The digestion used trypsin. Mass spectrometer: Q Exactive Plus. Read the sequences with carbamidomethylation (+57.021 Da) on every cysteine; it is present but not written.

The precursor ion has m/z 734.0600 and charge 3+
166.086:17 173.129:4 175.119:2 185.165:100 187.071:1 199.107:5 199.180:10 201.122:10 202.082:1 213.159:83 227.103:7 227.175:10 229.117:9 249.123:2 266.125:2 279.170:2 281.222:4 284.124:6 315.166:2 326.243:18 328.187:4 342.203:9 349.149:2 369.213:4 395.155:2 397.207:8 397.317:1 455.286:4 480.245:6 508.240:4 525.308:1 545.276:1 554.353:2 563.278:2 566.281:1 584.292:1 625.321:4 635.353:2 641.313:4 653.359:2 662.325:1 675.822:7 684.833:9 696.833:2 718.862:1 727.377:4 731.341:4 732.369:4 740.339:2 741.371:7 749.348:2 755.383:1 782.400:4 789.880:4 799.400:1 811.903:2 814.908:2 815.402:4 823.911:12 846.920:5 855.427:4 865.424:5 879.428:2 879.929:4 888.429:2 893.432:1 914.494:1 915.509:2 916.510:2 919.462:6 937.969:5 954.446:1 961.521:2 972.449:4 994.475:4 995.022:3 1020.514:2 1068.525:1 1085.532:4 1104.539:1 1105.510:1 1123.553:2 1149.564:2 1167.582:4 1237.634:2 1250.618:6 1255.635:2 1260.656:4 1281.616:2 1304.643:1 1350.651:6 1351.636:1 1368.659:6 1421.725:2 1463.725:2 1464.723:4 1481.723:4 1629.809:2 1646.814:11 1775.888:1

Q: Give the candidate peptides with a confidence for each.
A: VLIVEPEGIKQEHTFNSLF
Conf.: 99%
Other candidates: none

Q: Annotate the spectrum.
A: 185.17 -> a2 | 213.16 -> b2 | 326.24 -> b3 | 166.09 -> y1 | 823.91 -> y14++ | 1646.81 -> y14 | 199.18 -> int(LI-CO) | 227.18 -> int(LI) | 201.12 -> int(SL) | 342.20 -> int(IVE) | 229.12 -> int(VE) | 397.21 -> int(PEGI) | 227.10 -> int(EP) | 1250.62 -> y10 | 284.12 -> int(PEG) | 480.25 -> y4 | 865.42 -> y7 | 199.11 -> int(EP-CO) | 937.97 -> y16++ | 173.13 -> int(SL-CO) | 815.40 -> y14-NH3++ | 455.29 -> int(LIVE) | 994.48 -> y8 | 879.93 -> y15-NH3++ | 1629.81 -> y14-NH3 | 879.43 -> y15-H2O++ | 279.17 -> y2 | 888.43 -> y15++ | 249.12 -> int(TF) | 554.35 -> b5 | 814.91 -> y14-H2O++ | 315.17 -> int(NSL) | 653.36 -> int(PEGIKQ) | 349.15 -> int(FNS) | 202.08 -> int(NS) | 187.07 -> int(EG)

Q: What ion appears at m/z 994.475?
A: The peak at m/z 994.475 belongs to y8, i.e. the last 8 residues (EHTFNSLF), charge 1+.

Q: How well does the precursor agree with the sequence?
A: The deviation from the calculated m/z of 734.0598 is +0.3 ppm.

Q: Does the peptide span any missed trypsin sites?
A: 1 skipped, after K10.

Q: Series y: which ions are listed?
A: y1, y2, y4, y7, y8, y10, y14, y15 and y16.